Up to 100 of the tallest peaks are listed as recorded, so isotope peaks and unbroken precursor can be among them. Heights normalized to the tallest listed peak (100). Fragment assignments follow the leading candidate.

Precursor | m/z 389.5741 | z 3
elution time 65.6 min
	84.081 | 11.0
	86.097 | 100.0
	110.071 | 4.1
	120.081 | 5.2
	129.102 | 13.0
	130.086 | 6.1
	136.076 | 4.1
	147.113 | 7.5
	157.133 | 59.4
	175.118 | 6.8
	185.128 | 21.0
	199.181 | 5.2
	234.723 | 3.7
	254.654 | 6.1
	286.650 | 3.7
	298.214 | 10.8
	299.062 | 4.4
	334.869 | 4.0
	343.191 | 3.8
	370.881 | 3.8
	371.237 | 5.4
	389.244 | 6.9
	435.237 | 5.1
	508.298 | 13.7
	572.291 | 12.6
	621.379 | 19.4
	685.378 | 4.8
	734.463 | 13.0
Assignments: imm. L/I at 86.097; imm. H at 110.071; a2 at 157.133; y1 at 175.118; b2 at 185.128; y4-CH4SO++ at 254.654; y4++ at 286.650; int(LAI) at 298.214; y5++ at 343.191; y3-CH4SO at 371.237; y3 at 435.237; y4-CH4SO at 508.298; y4 at 572.291; y5-CH4SO at 621.379; y5 at 685.378; y6-CH4SO at 734.463
Interpretation: ALAILLHLM(ox)R (very high)
Theoretical neutral mass: 1165.7005 Da | Intensity explained: 79% | Backbone bonds with an ion: 5 of 9 | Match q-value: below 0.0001 | Measured neutral mass: 1165.700 Da | Order not fixed by the main ion series: A1-L2, A3-L5, L8-M9

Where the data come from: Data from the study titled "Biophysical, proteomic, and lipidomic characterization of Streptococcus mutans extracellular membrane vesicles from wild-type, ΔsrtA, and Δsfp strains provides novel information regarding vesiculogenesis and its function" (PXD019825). The sample was obtained from Streptococcus mutans serotype C. Experimental condition: material: cytoplasmic membrane; medium: Terleckyj defined medium; genotype: srtA deletion. Digestion enzyme: trypsin. The measurements were made on Q Exactive HF.